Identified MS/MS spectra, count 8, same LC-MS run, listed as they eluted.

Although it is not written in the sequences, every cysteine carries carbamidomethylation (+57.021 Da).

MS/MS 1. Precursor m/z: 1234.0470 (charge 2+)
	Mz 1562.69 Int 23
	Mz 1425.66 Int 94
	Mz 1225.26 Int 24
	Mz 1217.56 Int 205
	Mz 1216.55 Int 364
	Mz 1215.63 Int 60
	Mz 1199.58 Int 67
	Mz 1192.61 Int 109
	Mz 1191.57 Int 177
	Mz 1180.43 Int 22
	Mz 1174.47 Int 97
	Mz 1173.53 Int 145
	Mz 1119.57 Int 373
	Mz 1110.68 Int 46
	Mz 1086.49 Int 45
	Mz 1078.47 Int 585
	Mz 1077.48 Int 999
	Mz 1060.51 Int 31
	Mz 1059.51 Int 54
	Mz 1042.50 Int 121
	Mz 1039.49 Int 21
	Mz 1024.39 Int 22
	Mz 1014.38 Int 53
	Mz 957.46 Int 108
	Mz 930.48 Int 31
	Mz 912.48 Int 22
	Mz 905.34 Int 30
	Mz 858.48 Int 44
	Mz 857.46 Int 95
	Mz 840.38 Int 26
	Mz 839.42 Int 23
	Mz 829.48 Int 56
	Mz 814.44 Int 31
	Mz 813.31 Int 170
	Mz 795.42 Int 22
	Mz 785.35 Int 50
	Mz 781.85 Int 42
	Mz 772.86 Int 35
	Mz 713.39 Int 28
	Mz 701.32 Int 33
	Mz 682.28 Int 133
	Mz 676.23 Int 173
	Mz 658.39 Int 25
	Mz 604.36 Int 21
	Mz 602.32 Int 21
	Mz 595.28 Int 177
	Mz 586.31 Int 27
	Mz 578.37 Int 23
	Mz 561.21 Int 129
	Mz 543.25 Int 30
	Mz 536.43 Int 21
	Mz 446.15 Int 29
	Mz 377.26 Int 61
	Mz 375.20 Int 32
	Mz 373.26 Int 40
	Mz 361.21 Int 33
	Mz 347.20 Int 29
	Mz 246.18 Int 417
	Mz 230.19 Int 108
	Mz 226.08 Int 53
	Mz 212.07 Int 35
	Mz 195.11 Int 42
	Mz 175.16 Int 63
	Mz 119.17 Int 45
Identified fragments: {"y1": 175.16, "y2": 246.18, "y3": 361.21, "y5": 595.28, "y6": 682.28, "y7": 829.48, "y8": 957.46, "y9": 1086.49, "y10": 1199.58, "y12": 1425.66, "y12^2": 713.39, "y13": 1562.69, "y13^2": 781.85, "y14^2": 839.42, "y20^2": 1119.57, "b2": 230.19, "b6": 604.36, "b9": 905.34, "y5-17": 578.37, "y13-18^2": 772.86, "b2-18": 212.07, "b6-18": 586.31, "b7-17": 658.39, "b10-18": 1024.39, "b11-18^2": 561.21, "a10": 1014.38, "b10 or y18^2": 1042.50, "parent-18^2": 1225.26}
Candidate: TQPGGYADDHPELEQFSPHDAR
Match probability: 0.99
Formula: C106H151N31O38
Mass error: -1.7 ppm
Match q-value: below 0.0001
Observed mass: 2466.079 Da
Stretches of unproven order: T1-Q2, P3-Y6, A7-D8, P11-E12, P18-H19

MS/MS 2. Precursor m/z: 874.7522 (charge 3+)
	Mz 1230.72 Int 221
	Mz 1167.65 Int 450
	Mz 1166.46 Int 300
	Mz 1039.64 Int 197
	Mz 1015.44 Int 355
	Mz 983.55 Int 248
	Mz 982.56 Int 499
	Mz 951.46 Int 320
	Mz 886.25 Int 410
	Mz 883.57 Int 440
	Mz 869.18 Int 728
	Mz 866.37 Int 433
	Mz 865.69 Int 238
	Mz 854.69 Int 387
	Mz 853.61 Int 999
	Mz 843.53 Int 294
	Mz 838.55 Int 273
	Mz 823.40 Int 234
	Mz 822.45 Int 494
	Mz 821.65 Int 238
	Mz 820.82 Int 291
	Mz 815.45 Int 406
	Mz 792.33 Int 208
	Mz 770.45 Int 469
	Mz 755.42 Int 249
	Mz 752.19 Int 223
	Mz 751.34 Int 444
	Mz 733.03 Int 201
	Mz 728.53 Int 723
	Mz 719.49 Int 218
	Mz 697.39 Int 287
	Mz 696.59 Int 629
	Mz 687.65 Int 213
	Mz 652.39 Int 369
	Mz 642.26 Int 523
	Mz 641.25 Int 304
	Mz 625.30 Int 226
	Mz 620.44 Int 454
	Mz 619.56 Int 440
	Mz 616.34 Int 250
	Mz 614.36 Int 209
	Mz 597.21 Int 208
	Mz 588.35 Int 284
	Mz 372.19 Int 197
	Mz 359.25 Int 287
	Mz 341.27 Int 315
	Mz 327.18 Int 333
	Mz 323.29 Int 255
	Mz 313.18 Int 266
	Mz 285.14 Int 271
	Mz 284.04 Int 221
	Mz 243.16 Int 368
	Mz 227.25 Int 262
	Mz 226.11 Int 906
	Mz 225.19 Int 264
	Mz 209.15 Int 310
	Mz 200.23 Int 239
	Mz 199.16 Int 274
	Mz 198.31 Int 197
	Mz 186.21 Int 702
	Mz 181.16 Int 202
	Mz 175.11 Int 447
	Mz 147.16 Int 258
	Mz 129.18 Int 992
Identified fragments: {"y1": 175.11, "y5": 652.39, "y6": 815.45, "y7": 886.25, "y8": 1015.44, "y10": 1230.72, "y12^2": 728.53, "y13^2": 792.33, "y14^2": 820.82, "b2": 226.11, "b3": 341.27, "b5": 641.25, "b6": 770.45, "b7": 883.57, "b8": 982.56, "b9": 1039.64, "b10": 1167.65, "y12-18^2": 719.49, "b3-18": 323.29, "a2": 198.31, "a3": 313.18, "b8 M+1": 983.55}
Candidate: KPDNWEIVGKPQSQEAYGCM(+15.99)LR
Match probability: 0.99
Formula: C113H176N32O36S2
Mass error: -0.7 ppm
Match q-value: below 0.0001
Observed mass: 2621.235 Da
Stretches of unproven order: K1-P2, N4-W5, P11-Q12, S13-Q14, G18-L21

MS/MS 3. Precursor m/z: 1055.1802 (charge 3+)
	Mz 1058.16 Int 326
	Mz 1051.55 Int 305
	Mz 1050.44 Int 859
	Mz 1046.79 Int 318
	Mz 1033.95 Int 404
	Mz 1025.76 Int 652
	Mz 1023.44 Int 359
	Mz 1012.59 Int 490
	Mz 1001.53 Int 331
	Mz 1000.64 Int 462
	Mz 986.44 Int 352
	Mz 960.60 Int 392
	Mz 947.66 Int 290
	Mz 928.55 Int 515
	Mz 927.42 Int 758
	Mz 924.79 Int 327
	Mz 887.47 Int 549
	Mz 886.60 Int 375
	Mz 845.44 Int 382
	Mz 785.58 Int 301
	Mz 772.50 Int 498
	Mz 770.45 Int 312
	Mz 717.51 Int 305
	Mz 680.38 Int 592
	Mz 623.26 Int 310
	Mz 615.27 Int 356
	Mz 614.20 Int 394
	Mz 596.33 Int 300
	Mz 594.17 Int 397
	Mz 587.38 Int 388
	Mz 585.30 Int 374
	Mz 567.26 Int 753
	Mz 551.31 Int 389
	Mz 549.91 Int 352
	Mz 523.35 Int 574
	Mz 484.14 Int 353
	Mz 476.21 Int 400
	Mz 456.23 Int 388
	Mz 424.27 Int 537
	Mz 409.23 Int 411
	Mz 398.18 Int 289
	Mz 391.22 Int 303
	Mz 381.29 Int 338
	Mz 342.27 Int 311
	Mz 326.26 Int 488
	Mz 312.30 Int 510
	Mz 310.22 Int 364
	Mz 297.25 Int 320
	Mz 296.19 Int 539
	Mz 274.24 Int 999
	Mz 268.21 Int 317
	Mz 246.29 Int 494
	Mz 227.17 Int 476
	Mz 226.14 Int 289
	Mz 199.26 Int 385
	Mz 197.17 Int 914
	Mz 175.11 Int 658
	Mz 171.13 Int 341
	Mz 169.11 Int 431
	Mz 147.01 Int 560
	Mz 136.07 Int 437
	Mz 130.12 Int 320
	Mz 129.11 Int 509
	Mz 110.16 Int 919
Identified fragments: {"y1": 175.11, "y7": 772.50, "y8": 887.47, "y9": 1000.64, "y17^2": 960.60, "b4": 476.21, "b5": 623.26, "b5^2": 312.30, "b9": 1050.44, "immonium H": 110.16, "y9 M+1": 1001.53, "b9 M+1": 1051.55}
Candidate: GRFDM(+15.99)IISNPPFHDGM(+15.99)QTSLDAAQTLIR
Match probability: 0.90
Formula: C136H215N39O44S2
Mass error: -1.2 ppm
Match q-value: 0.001
Observed mass: 3162.519 Da
Stretches of unproven order: G1-D4, I6-N9, F12-S19, A22-I27

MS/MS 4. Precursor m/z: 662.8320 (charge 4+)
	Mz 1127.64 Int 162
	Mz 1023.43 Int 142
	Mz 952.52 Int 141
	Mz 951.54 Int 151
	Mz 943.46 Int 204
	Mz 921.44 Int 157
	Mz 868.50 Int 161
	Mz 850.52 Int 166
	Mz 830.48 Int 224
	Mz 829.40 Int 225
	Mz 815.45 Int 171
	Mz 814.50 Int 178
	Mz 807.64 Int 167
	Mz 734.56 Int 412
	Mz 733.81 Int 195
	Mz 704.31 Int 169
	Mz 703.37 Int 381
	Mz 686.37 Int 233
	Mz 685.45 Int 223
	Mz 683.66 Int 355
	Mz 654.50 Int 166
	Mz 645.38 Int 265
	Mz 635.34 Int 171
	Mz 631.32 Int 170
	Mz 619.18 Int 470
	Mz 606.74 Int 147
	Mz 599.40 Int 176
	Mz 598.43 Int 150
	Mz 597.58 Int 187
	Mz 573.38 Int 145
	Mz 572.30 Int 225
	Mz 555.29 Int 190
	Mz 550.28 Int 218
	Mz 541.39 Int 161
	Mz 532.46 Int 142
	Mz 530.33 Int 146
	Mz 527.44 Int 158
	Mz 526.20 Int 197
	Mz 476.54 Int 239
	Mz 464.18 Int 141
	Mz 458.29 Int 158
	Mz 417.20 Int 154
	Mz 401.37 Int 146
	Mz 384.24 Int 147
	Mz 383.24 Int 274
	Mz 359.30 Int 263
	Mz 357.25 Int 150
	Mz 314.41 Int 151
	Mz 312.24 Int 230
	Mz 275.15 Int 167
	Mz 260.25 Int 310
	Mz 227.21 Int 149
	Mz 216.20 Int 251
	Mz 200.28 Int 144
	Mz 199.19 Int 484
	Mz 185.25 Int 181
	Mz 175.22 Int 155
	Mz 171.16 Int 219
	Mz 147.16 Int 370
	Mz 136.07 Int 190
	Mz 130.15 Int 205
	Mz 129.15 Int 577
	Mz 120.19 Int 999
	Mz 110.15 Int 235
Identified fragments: {"y1": 147.16, "y2": 260.25, "y3": 359.30, "y6": 685.45, "y7": 814.50, "y8": 951.54, "y8^2": 476.54, "y11^2": 619.18, "y12^2": 683.66, "y13^2": 733.81, "y14^2": 807.64, "b2": 216.20, "b4": 458.29, "b5": 572.30, "b6": 703.37, "b7": 850.52, "b8": 921.44, "y1-18": 129.15, "b2-17": 199.19, "b3-17": 312.24, "b5-17": 555.29, "b6-17": 686.37, "immonium H": 110.15, "immonium F": 120.19, "b6 M+1": 704.31}
Candidate: SKLENMFANM(+15.99)TEGEVHEVNIVLK
Match probability: 0.99
Formula: C114H186N30O38S2
Mass error: +0.1 ppm
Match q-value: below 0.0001
Observed mass: 2647.299 Da
Stretches of unproven order: S1-K2, L3-E4, G13-V15, V18-I20

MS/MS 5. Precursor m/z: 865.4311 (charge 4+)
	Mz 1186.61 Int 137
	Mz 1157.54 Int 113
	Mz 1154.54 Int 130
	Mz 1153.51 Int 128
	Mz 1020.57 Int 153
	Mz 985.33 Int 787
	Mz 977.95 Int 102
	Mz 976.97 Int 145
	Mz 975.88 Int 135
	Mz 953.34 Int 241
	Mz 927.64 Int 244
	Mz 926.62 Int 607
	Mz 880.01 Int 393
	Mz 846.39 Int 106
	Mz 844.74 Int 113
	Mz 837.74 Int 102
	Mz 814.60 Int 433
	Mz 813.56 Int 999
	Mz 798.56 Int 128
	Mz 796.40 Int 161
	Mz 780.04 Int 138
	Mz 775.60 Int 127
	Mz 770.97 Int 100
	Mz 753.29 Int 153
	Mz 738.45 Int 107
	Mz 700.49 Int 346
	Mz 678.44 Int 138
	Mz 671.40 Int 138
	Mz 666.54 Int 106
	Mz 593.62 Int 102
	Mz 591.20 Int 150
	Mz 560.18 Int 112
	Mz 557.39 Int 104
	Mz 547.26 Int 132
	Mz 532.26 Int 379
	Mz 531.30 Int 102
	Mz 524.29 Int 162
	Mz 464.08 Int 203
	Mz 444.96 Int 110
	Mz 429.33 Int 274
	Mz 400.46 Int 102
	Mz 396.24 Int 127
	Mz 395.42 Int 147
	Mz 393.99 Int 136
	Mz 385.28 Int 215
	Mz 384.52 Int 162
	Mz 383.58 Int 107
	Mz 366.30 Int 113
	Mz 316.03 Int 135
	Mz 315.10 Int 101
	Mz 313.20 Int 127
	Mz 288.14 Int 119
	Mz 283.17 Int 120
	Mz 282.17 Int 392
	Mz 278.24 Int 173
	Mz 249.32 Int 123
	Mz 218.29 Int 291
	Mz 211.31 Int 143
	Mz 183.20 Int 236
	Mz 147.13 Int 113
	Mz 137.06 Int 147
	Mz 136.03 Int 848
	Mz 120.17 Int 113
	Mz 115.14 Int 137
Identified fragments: {"y1": 147.13, "y2": 218.29, "y6": 738.45, "y15^2": 880.01, "y17^2": 985.33, "y18^2": 1020.57, "b4": 385.28, "b5": 532.26, "b7": 700.49, "b8": 813.56, "b9": 926.62, "b9^2": 464.08, "a2": 115.14, "immonium F": 120.17, "immonium Y": 136.03, "b8 M+1": 814.60, "b9 M+1": 927.64}
Candidate: AANKFPAIIYGGSEAPIAIELDHDQVM(+15.99)NMQAK
Match probability: 0.85
Runners-up: AANKFPAIIYGGSEAPIAIELDHDQVMNM(+15.99)QAK, 0.15
Positional isomers that this scan does not fully resolve.
Formula: C152H240N40O48S2
Mass error: -1.7 ppm
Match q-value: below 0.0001
Observed mass: 3457.695 Da
Stretches of unproven order: A1-K4, P6-A7, Y10-E14, P16-I17, A18-V26, M27-Q30

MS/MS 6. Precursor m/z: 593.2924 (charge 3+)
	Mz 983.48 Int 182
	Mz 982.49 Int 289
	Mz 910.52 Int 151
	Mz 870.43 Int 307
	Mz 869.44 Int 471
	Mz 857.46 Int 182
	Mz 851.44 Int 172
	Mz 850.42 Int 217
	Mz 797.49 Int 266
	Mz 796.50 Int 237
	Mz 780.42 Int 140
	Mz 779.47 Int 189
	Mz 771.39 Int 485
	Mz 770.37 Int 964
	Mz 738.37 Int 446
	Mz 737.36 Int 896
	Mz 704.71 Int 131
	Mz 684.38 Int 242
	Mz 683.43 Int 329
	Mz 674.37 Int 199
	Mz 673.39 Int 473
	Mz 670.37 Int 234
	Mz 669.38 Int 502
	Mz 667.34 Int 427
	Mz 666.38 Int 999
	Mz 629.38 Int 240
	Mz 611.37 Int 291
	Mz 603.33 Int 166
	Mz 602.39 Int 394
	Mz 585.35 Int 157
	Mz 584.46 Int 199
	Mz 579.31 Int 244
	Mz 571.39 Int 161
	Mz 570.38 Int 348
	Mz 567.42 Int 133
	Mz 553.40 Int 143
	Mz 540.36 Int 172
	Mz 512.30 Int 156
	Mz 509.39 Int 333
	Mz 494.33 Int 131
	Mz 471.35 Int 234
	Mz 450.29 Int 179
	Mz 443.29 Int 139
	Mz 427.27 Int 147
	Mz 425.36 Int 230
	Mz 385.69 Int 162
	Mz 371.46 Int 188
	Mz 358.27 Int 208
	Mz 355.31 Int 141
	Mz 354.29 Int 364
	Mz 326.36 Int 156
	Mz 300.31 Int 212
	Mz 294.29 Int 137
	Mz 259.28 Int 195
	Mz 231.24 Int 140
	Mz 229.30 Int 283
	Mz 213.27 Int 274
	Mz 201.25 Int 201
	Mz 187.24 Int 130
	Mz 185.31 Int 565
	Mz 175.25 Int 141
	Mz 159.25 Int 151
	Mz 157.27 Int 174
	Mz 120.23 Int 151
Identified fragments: {"y1": 175.25, "y3": 450.29, "y4": 579.31, "y5": 666.38, "y6": 737.36, "y7": 850.42, "b2": 259.28, "b4": 443.29, "b6": 629.38, "b8": 857.46, "b3-18": 354.29, "b6-18": 611.37, "b9-18": 910.52, "a2": 231.24, "b5-18 or b10-18^2": 512.30, "y5 M+1": 667.34}
Candidate: EELASVIDALASEM(+15.99)QR
Match probability: 0.99
Formula: C73H124N20O29S
Mass error: -0.6 ppm
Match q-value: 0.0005
Observed mass: 1776.855 Da
Stretches of unproven order: L3-A4, S5-V6, I7-D8, M14-Q15

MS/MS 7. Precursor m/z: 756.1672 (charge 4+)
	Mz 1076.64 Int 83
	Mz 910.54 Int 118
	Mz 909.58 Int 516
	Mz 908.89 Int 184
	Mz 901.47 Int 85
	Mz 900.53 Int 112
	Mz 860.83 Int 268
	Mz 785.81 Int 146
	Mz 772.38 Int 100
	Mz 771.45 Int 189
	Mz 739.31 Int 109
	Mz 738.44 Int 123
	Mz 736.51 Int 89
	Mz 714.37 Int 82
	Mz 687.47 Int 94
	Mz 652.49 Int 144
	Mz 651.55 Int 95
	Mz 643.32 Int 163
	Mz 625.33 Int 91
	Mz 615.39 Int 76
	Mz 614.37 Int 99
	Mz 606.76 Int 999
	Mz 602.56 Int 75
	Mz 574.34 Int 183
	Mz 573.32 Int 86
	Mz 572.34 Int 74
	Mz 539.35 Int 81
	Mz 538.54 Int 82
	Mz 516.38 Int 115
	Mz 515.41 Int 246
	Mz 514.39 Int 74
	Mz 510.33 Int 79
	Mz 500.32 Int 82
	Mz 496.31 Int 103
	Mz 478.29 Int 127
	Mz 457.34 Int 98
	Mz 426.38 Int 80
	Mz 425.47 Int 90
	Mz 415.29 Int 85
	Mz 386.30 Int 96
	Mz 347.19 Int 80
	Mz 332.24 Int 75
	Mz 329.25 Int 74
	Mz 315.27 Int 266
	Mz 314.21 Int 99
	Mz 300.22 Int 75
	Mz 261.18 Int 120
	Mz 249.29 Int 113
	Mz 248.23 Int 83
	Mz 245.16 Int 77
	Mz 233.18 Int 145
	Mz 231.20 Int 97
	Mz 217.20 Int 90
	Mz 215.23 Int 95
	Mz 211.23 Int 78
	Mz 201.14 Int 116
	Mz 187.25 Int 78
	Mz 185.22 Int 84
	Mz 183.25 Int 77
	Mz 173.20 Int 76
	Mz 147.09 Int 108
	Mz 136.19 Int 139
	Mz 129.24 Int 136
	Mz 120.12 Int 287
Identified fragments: {"y1": 147.09, "y2": 248.23, "y5": 515.41, "y6": 614.37, "y10": 1076.64, "y14^2": 738.44, "y16^2": 860.83, "y16^3": 574.34, "y17^3": 606.76, "b2": 233.18, "b7": 771.45, "y1-18": 129.24, "y2-17": 231.20, "b2-18": 215.23, "immonium F": 120.12, "y5 M+1": 516.38, "b7 M+1": 772.38}
Candidate: MTNPLLTSFSLPPFSAIKPEHVVPAVTK
Match probability: 0.90
Formula: C141H225N33O38S
Mass error: -0.4 ppm
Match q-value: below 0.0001
Observed mass: 3020.640 Da
Stretches of unproven order: M1-T2, N3-T7, S8-L11, P13-F14, S15-K18, P19-V22, P24-V26

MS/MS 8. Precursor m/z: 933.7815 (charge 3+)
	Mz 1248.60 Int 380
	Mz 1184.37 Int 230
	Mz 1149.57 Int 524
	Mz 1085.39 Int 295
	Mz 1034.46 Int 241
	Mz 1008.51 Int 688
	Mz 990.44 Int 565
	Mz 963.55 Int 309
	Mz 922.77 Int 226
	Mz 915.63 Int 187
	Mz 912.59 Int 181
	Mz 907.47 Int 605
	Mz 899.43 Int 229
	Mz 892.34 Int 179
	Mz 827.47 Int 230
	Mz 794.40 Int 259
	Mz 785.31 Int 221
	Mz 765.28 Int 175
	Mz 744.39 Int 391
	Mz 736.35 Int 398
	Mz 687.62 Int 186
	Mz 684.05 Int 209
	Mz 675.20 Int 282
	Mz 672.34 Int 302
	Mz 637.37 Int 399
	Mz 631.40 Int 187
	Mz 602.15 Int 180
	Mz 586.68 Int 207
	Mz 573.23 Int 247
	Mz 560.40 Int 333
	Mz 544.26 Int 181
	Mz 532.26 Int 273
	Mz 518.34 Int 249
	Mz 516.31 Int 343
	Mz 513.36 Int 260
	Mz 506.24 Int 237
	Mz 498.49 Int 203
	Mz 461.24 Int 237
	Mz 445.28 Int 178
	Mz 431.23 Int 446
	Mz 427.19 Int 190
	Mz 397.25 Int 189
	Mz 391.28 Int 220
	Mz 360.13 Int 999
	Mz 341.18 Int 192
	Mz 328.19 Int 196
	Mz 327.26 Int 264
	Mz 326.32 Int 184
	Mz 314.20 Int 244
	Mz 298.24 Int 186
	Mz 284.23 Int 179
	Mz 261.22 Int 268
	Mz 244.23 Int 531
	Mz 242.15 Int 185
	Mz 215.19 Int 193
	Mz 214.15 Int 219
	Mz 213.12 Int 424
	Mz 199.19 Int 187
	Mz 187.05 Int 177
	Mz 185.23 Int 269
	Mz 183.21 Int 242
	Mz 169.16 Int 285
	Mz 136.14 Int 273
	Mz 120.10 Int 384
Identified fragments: {"y2": 244.23, "y3": 391.28, "y4": 506.24, "y5": 637.37, "y6": 736.35, "y8": 963.55, "y9": 1034.46, "y10": 1149.57, "y11": 1248.60, "b2": 261.22, "b4": 445.28, "b5": 560.40, "b7": 794.40, "b8": 907.47, "b9": 1008.51, "b4-18": 427.19, "immonium Y": 136.14}
Candidate: YPLADYALTPDM(+15.99)AIVDANLVMDM(+15.99)PK
Match probability: 0.98
Formula: C124H195N27O40S3
Mass error: +0.4 ppm
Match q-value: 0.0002
Observed mass: 2798.323 Da
Stretches of unproven order: Y1-P2, L3-A4, Y6-A7, P10-I14, N18-L19, P24-K25

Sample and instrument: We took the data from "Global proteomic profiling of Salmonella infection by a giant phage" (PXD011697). Sample details: organism: Salmonella enterica serovar Typhimurium; material: cells; medium: M9CA medium with glucose. Proteins were subjected to digestion with trypsin. Instrument: Orbitrap Fusion Lumos. Fragments were measured at unit resolution, so match them within 0.5 m/z.